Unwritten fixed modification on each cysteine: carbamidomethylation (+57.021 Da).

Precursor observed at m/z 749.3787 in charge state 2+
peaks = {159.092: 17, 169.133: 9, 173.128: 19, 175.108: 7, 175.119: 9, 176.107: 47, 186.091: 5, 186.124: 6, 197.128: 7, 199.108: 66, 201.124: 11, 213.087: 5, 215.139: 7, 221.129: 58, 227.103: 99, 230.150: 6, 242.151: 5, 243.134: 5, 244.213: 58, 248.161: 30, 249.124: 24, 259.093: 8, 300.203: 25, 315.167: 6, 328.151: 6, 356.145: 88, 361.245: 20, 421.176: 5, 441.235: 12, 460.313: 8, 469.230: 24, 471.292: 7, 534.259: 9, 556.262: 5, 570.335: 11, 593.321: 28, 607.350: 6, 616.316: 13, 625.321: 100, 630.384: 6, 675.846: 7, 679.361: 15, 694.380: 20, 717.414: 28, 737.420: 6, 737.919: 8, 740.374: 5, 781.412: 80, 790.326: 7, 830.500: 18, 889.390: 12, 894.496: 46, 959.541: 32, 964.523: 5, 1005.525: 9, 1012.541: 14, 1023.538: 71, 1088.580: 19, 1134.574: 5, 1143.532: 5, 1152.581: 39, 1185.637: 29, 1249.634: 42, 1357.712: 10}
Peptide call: FTPEEISSM[Oxidation]VLTK, probability 0.99
Mods: oxidation on M9; Chemical formula: C66H108N14O23S; Precursor error: -0.3 ppm; Protein match: Heat shock protein 70, putative (EHI_052860, C4M3S5); Taxon: Entamoeba histolytica; Measured neutral mass: 1496.743 Da
Interpreted peaks: 248.16 y(2)+ | 361.25 y(3)+ | 460.31 y(4)+ | 607.35 y(5)+ | 694.38 y(6)+ | 781.41 y(7)+ | 894.50 y(8)+ | 1023.54 y(9)+ | 1152.58 y(10)+ | 1249.63 y(11)+ | 625.32 y(11)++ | 675.85 y(12)++ | 249.12 b(2)+ | 230.15 y(2)-H2O+ | 630.38 y(6)-CH4SO+ | 717.41 y(7)-CH4SO+ | 830.50 y(8)-CH4SO+ | 959.54 y(9)-CH4SO+ | 1005.53 y(9)-H2O+ | 1088.58 y(10)-CH4SO+ | 1134.57 y(10)-H2O+ | 1185.64 y(11)-CH4SO+ | 593.32 y(11)-CH4SO++ | 616.32 y(11)-H2O++ | 221.13 a(2)+ | 740.37 precursor-H2O++ | 173.13 int(IS-CO) | 197.13 int(LT-H2O) | 199.11 int(TP) | 201.12 int(IS) | 215.14 int(LT) | 227.10 int(PE) | 243.13 int(EI) | 259.09 int(EE) | 328.15 int(TPE) | 356.15 int(PEE) | 421.18 int(SSM[Oxidation]V) | 469.23 int(PEEI) | 556.26 int(PEEIS)

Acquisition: Organism of origin: Entamoeba histolytica HM-1:IMSS. Sample conditions: strain: HM-1:IMSS; material: trophozoites; genotype: HA-EhRacM overexpression; treatment: DSP crosslinking; medium: BIS medium; extract: anti-HA co-immunoprecipitation eluate. Enzyme: trypsin. Mass spectrometer: Orbitrap Fusion Lumos.